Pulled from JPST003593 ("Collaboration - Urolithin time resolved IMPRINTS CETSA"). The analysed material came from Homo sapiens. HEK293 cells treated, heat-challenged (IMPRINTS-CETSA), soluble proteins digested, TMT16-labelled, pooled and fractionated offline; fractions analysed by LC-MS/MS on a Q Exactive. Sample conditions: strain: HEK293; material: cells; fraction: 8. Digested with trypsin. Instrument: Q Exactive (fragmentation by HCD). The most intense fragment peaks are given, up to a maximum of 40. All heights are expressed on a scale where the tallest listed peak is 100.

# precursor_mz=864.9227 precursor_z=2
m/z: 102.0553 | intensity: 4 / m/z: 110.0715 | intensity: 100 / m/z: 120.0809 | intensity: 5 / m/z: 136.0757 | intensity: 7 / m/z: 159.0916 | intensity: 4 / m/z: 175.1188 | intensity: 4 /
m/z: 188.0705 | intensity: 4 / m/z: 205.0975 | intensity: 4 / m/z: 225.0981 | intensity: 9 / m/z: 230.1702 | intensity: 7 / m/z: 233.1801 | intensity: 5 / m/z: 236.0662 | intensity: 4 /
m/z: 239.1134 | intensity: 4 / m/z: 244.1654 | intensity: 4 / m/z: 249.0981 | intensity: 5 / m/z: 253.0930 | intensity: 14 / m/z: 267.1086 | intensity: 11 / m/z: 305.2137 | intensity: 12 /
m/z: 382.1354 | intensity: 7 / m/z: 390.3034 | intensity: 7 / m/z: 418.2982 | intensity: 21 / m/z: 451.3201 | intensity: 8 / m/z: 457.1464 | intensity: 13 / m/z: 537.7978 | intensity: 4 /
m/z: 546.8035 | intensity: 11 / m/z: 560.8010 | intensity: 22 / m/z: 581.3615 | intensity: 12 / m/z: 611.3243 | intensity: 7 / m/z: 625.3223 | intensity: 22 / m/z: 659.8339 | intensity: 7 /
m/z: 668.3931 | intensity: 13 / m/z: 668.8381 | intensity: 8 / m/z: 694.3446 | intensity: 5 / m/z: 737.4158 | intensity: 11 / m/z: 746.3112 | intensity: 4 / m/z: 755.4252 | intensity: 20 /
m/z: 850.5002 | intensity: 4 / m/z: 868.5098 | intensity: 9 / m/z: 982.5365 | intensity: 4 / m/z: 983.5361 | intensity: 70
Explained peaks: 205.10 (y1), 746.31 (y6), 418.30 (b1), 581.36 (b2), 668.39 (b3), 755.43 (b4), 868.51 (b5), 983.54 (b6), 560.80 (b7++), 625.32 (b8++), 668.84 (b9++), 737.42 (b4-H2O), 850.50 (b5-H2O), 659.83 (b9-H2O++), 390.30 (a1), 225.10 (int. DH-CO), 239.11 (int. HE-CO), 249.10 (int. HE-H2O), 253.09 (int. DH), 267.11 (int. HE), 382.14 (int. DHE), 102.06 (E immonium), 110.07 (H immonium), 136.08 (Y immonium), 159.09 (W immonium), 305.21 (cleaved tag)
Suggested sequence: [TMTpro]-LYSSIDHESSTW
Assignment confidence: secure, 99%
Modifications: a TMTpro tag on the N-terminus | Molecular formula: C71[13C]7H114N16[15N]2O26 | Share of listed intensity explained: 83% | Taxon: Homo sapiens | Termini: one end was not made by the enzyme | Order not shown by the fragments: S10-T11